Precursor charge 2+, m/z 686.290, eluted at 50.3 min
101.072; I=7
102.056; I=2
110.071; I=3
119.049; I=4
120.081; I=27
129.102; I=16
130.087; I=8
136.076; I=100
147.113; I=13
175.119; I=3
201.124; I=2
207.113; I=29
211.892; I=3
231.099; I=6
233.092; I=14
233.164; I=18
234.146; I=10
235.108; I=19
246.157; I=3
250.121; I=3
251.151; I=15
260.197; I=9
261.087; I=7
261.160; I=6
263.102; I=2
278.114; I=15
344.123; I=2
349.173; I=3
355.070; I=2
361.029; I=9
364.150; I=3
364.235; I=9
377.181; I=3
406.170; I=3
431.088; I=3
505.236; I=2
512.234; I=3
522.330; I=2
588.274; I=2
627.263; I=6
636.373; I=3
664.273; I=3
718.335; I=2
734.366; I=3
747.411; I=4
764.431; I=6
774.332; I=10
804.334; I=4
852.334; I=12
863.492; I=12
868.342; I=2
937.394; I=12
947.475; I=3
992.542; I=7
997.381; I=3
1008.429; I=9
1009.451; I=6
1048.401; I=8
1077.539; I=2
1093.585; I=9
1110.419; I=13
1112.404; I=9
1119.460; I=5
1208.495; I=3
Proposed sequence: YAQ[Deamidated]AYFDYDSK, confident
PTMs: deamidation on Q3 | Elemental formula: C64H82N12O22 | Theoretical neutral mass: 1370.5667 Da | Share of listed intensity explained: 50% | Bond coverage: 9 of 10 | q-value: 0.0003 | From protein: Pyruvate:ferredoxin oxidoreductase (pfo, Q183B6) | Position in protein: 447-457 | Species: Clostridioides difficile | Stretches of unproven order: Y1-A2
Annotated peaks: imm(F) 120.081; y(1)-H2O 129.102; y(1)-NH3 130.087; imm(Y) 136.076; y(1) 147.113; a(2) 207.113; y(2) 234.146; b(2) 235.108; internal FD 263.102; y(3) 349.173; b(3) 364.150; y(4) 512.234; y(5) 627.263; y(6) 774.332; y(7) 937.394; y(8) 1008.429; y(9)-H2O 1119.460

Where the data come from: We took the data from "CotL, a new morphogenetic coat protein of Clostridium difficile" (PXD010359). Origin (species): Clostridioides difficile 630. Conditions of this sample: strain: 630; material: spores; extract: total spore proteins, urea 8 M. Peptides were produced with trypsin as the protease. Tandem mass spectra were obtained on Q Exactive HF by means of HCD fragmentation.